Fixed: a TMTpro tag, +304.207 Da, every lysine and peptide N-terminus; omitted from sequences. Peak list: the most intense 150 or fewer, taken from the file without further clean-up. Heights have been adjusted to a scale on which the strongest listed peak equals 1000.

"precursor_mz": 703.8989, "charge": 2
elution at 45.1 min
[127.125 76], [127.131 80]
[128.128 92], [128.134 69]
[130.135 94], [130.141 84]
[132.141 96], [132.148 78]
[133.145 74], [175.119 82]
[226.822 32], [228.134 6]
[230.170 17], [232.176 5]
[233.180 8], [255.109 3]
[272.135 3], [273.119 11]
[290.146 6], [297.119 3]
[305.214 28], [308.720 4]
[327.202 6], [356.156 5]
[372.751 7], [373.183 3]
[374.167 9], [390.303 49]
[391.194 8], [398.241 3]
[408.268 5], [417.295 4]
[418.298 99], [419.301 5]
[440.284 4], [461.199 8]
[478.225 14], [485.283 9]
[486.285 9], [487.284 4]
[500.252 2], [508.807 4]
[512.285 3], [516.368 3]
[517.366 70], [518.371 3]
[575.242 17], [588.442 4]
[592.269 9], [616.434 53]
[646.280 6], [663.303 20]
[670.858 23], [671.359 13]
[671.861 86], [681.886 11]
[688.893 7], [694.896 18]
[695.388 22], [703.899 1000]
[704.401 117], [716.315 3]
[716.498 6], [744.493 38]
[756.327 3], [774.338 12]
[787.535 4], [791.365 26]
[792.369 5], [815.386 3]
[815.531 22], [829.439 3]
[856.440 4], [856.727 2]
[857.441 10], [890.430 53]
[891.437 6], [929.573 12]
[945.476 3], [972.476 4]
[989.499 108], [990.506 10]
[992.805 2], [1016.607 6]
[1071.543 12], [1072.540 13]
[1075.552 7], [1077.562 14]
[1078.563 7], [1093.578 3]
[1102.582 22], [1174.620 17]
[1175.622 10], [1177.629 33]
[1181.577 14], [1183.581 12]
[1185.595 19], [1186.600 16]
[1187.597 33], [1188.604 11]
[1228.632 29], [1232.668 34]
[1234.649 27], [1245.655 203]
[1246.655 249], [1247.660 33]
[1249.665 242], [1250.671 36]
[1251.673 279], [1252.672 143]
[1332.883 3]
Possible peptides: {"IVVQANSTDR": "very strong, 99%"}
Chemical formula: C53[13C]7H104N16[15N]2O20 | Calculated mass: 1405.7850 Da | Bonds covered: 9 of 9 | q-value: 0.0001 | Protein match: Cation efflux system protein, AcrB/AcrD/AcrF family protein (Bd2226, Q6ML00) | Location: 783-792
Peak identities: 127.125 reporter, 127.131 reporter, 128.128 reporter, 128.134 reporter, 130.135 reporter, 130.141 reporter, 132.141 reporter, 132.148 reporter, 133.145 reporter, 175.119 y1, 272.135 y2-H2O, 273.119 y2-NH3, 290.146 y2, 305.214 intact tag, 327.202 int. VVQ, 373.183 y3-H2O, 374.167 y3-NH3, 390.303 a1, 391.194 y3, 398.241 int. VVQA, 418.298 b1, 419.301 b1 M+1, 461.199 y4-NH3, 478.225 y4, 517.366 b2, 518.371 b2 M+1, 575.242 y5-NH3, 588.442 a3, 592.269 y5, 616.434 b3, 646.280 y6-NH3, 663.303 y6, 694.896 precursor-H2O++, 695.388 precursor-NH3++, 703.899 precursor++, 704.401 precursor++ M+1, 716.498 a4, 744.493 b4, 774.338 y7-NH3, 787.535 a5, 791.365 y7, 792.369 y7 M+1, 815.531 b5, 890.430 y8, 891.437 y8 M+1, 929.573 b6, 972.476 y9-NH3, 989.499 y9, 990.506 y9 M+1, 1016.607 b7, 1232.668 b9

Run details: The specimen is from Bdellovibrio bacteriovorus HD100. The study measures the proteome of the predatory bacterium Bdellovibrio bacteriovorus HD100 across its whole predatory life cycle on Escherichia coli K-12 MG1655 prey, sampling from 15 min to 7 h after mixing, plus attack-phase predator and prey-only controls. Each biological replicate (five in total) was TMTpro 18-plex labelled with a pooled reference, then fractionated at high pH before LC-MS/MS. Experimental condition: strain: HD100 and K-12 MG1655; material: cell pellet; genotype: wild type; medium: Ca/HEPES buffer. Proteolysis was carried out with trypsin. The mass spectrometer was Orbitrap Fusion Lumos.